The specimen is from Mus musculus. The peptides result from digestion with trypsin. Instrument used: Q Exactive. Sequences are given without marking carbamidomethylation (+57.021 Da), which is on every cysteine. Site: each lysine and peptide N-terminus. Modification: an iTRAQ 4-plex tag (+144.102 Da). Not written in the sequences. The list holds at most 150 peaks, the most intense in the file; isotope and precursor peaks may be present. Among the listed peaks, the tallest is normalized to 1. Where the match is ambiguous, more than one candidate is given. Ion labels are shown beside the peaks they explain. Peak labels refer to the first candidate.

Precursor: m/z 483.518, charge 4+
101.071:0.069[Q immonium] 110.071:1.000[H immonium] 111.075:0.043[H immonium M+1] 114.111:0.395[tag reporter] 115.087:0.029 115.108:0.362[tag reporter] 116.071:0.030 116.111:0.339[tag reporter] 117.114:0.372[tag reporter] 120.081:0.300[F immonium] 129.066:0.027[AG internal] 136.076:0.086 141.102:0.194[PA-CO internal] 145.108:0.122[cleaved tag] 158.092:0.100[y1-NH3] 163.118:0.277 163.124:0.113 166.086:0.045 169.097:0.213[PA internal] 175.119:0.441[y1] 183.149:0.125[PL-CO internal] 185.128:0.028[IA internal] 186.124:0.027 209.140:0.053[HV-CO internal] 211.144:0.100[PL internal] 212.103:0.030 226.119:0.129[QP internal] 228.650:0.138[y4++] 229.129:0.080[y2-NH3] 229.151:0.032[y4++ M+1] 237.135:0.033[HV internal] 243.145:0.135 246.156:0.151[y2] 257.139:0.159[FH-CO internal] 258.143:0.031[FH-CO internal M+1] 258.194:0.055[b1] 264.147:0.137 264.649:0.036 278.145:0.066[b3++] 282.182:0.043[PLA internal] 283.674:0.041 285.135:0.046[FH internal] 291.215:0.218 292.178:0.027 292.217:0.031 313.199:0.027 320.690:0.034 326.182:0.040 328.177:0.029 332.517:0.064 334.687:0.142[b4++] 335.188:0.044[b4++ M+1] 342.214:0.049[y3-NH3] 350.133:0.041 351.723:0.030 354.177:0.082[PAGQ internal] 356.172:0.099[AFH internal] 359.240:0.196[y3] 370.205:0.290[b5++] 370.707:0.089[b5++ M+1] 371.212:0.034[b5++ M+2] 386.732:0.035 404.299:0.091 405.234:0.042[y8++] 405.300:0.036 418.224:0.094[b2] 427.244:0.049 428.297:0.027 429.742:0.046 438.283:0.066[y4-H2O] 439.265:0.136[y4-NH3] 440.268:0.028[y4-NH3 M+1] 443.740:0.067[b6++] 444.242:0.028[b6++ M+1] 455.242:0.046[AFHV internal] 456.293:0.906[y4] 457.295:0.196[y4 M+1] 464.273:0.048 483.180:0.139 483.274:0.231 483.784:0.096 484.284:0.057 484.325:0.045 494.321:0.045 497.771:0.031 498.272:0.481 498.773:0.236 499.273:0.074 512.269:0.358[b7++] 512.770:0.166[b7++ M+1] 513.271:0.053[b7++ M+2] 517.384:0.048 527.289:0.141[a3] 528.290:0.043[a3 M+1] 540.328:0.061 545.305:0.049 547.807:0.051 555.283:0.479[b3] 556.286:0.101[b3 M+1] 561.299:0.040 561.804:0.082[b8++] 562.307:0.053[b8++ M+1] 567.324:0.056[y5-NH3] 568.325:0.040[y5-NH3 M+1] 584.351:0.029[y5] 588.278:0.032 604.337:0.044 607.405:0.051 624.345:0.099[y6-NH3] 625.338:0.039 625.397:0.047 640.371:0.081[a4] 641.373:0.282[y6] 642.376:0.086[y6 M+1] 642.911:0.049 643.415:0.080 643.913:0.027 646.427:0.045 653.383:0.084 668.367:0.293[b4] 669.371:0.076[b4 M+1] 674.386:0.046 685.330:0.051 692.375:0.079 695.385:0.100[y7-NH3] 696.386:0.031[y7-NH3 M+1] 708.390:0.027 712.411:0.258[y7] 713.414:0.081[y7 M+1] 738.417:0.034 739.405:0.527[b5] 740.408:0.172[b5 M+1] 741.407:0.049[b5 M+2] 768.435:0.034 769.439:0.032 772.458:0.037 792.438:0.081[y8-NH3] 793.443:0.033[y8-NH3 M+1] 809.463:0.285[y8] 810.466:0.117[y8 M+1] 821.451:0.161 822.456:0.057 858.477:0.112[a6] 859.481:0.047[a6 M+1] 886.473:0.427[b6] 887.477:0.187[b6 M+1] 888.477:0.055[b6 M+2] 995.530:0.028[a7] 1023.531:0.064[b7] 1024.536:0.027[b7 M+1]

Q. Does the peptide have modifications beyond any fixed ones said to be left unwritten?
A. Nope.

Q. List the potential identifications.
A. LCHIAFHVPAGQPLAR
Chance of being right: 99%

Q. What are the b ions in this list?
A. b1, b2, b3, b4, b5, b6, b7 and b8.

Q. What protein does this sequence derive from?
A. 4-hydroxyphenylpyruvate dioxygenase-like protein (Hpdl, Q8K248), residues 8 to 23.

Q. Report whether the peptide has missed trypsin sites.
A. No.

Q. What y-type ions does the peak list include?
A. y1, y2, y3, y4, y5, y6, y7 and y8.